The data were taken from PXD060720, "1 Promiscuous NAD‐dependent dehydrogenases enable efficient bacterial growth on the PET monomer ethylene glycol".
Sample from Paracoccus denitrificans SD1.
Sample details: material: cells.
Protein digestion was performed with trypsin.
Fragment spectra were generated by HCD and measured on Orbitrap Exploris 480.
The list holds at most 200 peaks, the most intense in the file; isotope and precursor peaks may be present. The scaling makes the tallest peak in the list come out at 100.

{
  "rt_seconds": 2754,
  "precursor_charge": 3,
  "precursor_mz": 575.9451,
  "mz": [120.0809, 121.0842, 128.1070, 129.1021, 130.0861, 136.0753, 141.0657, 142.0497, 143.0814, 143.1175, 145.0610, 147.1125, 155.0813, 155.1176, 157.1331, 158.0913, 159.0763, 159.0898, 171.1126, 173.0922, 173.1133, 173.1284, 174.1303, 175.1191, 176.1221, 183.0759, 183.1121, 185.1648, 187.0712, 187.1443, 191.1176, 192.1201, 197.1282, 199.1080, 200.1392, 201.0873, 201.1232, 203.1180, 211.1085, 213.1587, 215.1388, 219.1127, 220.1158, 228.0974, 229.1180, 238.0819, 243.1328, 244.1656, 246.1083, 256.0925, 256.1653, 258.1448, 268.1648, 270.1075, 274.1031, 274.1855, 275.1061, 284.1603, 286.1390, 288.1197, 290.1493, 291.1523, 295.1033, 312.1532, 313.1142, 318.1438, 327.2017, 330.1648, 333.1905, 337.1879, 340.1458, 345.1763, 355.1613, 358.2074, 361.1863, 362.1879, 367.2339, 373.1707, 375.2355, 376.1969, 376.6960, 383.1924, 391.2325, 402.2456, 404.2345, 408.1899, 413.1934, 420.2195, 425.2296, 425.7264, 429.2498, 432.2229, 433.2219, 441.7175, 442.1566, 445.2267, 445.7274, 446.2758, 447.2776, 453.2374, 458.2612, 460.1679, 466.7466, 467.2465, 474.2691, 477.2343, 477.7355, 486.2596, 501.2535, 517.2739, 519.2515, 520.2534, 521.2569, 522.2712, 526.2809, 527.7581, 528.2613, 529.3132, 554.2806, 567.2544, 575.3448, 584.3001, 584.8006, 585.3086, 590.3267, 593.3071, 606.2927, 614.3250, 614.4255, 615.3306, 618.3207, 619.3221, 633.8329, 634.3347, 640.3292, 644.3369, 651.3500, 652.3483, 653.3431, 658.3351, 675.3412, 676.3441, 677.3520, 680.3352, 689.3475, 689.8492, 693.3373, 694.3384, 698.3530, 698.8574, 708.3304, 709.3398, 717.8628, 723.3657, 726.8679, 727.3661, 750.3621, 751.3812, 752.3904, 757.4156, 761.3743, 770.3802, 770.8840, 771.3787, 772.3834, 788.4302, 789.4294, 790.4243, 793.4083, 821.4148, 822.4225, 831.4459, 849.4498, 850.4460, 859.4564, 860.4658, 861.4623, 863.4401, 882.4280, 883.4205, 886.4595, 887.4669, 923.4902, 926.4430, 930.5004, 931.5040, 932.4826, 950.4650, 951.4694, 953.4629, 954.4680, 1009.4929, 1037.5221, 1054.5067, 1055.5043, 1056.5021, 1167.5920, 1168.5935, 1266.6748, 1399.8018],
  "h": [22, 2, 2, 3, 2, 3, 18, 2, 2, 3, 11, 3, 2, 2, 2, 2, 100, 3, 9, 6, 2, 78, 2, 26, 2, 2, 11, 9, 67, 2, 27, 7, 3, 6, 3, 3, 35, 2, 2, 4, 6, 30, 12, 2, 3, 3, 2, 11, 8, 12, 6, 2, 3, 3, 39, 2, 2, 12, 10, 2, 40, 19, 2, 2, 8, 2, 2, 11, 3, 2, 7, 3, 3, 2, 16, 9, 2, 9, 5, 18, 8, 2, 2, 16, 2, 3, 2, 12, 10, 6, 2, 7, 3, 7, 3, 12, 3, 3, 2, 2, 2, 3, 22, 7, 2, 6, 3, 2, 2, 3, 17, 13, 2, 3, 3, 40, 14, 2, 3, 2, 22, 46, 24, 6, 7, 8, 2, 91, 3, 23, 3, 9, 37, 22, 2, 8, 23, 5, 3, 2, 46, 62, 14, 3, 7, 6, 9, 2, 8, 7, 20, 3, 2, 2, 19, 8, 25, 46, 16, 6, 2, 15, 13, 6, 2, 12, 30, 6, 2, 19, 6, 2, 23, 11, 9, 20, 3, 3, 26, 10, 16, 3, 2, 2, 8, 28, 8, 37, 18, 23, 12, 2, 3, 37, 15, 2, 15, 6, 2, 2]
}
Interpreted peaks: y1 +R 175.1191, y2 +V 274.1855, y3 +Q 402.2456, y4 +D 517.2739, y5 +P 614.3250, y6 +H 751.3812, y6++ 376.1969, y7 +M 882.4280, y7++ 441.7175, y8 +A 953.4629, y8++ 477.2343, y9 +T 1054.5067, y9++ 527.7581, y10 +L 1167.5920, y10++ 584.3001, y11 +V 1266.6748, y11++ 633.8329, y12++ +E 698.3530, y13++ +G 726.8679, y14++ +S 770.3802, b2 +DA 187.0712, b3 +S 274.1031, b5 +GE 460.1679, y1-NH3 158.0913, y9-NH3++ 519.2515, y12-H2O++ 689.3475, y13-H2O++ 717.8628, y14-H2O++ 761.3743, b3-H2O 256.0925, b4-H2O 313.1142, b5-H2O 442.1566, a2 159.0763, a3 246.1083, internal-SG 145.0610, internal-TA-H2O 155.0813, internal-TA 173.0922, internal-VL-CO 185.1648, internal-LT-CO 187.1443, internal-LT-H2O 197.1282, internal-EV-CO 201.1232, internal-EV-H2O 211.1085, internal-VL 213.1587, internal-LT 215.1388, internal-EV 229.1180, internal-GEV 286.1390, internal-AMH 340.1458, internal-SGEV 373.1707, y1 iso1 176.1221, b3 iso1 275.1061, y6++ iso1 376.6960, y8++ iso1 477.7355, y9++ iso1 528.2613, y10++ iso1 584.8006, y5 iso1 615.3306, y11++ iso1 634.3347, y12-H2O++ iso1 689.8492, y12++ iso1 698.8574, y13++ iso1 727.3661, y6 iso1 752.3904, y14++ iso1 770.8840, y14++ iso2 771.3787, y8 iso1 954.4680, y9 iso1 1055.5043, y9 iso2 1056.5021, y10 iso1 1168.5935
Interpretation: DASGEVLTAMHPDQVR [99%]
Calculated mass: 1724.8152 Da | Mass error: -1.0 ppm | Explained intensity: 48% | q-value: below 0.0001 | Source protein: Acetylglutamate kinase (argB, A1B0E7) | Position in protein: 215-230 | Organism: Paracoccus denitrificans | Order not fixed by the main ion series: D1-A2
Another precursor seems to contribute: AFAALGVSAADR (2+), giving b2 219.1127, b3 290.1493, b4 361.1863, y4 432.2229, b5 474.2691, y6 618.3207, y7 675.3412, b9 788.4302, y10 930.5004